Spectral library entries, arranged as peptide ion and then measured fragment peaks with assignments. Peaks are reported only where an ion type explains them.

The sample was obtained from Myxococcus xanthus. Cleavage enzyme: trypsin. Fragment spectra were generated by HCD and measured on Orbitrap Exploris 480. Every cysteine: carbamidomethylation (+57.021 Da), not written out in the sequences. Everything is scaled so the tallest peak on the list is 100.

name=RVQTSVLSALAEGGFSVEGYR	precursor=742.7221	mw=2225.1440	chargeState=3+
    314.171 (84) = int. LAE
    385.244 (74) = int. LSAL
    395.199 (22) = y3+
    427.252 (100) = b8-H2O++
    462.766 (68) = b9-H2O++
    524.247 (18) = y4+
    623.314 (18) = y5+
    671.384 (24) = b6+
    710.347 (43) = y6+
    853.482 (28) = b8-H2O+
    857.409 (24) = y7+
    871.502 (21) = b8+
    914.442 (55) = y8+
    942.539 (90) = b9+
    971.458 (96) = y9+
    1055.612 (29) = b10+
    1100.495 (55) = y10+
    1171.541 (44) = y11+
//
Estimated confidence: 98%

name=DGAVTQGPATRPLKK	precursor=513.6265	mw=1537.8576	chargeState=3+
    275.206 (5) = y2+
    287.135 (7) = int. TQG
    315.166 (5) = a4+
    343.159 (8) = b4+
    444.205 (3) = b5+
    455.795 (9) = y8++
    484.306 (40) = y9++
    539.333 (9) = y10-H2O++
    539.825 (19) = y10-NH3++
    548.338 (18) = y10++
    589.859 (7) = y11-H2O++
    590.344 (5) = y11-NH3++
    598.859 (100) = y11++
    639.384 (3) = y12-H2O++
    639.886 (6) = y12-NH3++
    648.393 (43) = y12++
    683.912 (8) = y13++
    684.417 (8) = y13++ M+1
    910.585 (11) = y8+
    967.606 (31) = y9+
//
Estimated confidence: 99%

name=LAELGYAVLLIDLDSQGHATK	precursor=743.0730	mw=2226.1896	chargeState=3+
    284.197 (16) = int. AVL
    292.129 (31) = int. GYA
    300.157 (15) = int. ELG
    314.172 (73) = b3+
    319.199 (22) = y3+
    334.175 (19) = int. LGY
    371.192 (15) = int. AELG
    397.280 (18) = int. AVLL
    405.215 (18) = int. LGYA
    513.283 (15) = y5+
    649.344 (33) = y12++
    705.876 (15) = y13++
    728.377 (35) = y7+
    790.938 (17) = y15++
    817.457 (16) = b8+
    843.393 (36) = y8+
    872.467 (13) = y16++
    900.977 (33) = y17++
    901.480 (42) = y17++ M+1
    956.482 (24) = y9+
    957.505 (20) = y18++
    1022.041 (17) = y19++
    1071.509 (100) = y10+
    1184.583 (86) = y11+
    1297.660 (70) = y12+
    1410.773 (51) = y13+
//
Estimated confidence: 99%

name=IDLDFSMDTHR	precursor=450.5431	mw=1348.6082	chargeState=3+
    312.177 (11) = y2+
    332.125 (6) = int. DFS-H2O
    342.203 (4) = b3+
    344.145 (30) = int. DLD
    350.135 (10) = int. DFS
    373.667 (15) = y6++
    413.224 (39) = y3+
    447.200 (16) = y7++
    504.713 (18) = y8++
    528.252 (40) = y4+
    552.250 (5) = y9-H2O++
    561.253 (6) = y9++
    618.773 (10) = y10++
    659.290 (47) = y5+
    728.316 (6) = y6-H2O+
    746.324 (100) = y6+
    893.394 (54) = y7+
    991.404 (5) = y8-NH3+
    1008.422 (53) = y8+
//
Estimated confidence: 99%